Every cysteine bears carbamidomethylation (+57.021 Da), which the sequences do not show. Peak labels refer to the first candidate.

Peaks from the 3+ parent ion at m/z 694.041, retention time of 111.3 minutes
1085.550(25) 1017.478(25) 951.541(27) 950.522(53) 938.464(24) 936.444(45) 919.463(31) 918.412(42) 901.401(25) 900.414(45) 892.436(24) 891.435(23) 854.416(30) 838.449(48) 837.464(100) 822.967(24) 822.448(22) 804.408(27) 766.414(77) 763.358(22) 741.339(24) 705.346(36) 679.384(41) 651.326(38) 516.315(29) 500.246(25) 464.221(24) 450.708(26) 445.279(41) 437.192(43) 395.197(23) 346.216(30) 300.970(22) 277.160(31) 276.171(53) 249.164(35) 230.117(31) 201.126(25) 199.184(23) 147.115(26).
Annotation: 147.115 y1 +K; 346.216 y3 +QA; 445.279 y4 +V; 516.315 y5 +A; 679.384 y6 +Y; 766.414 y7 +S; 837.464 y8 +A; 950.522 y9 +L; 822.448 y16²⁺; 277.160 b2 +IY; 437.192 b3 +C; 918.412 b8; 1017.478 b9 +V; 201.126 y2-NH3; 900.414 b8-H2O; 249.164 a2; 395.197 int. PPEA
Interpretation: IYCPPEASVLLASYAVQAK
Match probability: 99%
Other candidates: none found
Modifications: only the fixed ones; Elemental formula: C95H150N22O28S; Backbone bonds with an ion: 12 of 18; Precursor neutral mass: 2079.101 Da; Order taken from the database: I1-Y2, P4-S8, Q17-A18

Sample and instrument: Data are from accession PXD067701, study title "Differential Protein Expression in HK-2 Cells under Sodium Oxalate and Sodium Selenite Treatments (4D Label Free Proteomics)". Species: Homo sapiens. Recorded for this sample: strain: HK-2; material: cells; treatment: sodium oxalate. The digest was prepared with trypsin. The instrument in this experiment was Q Exactive; ions were fragmented by HCD.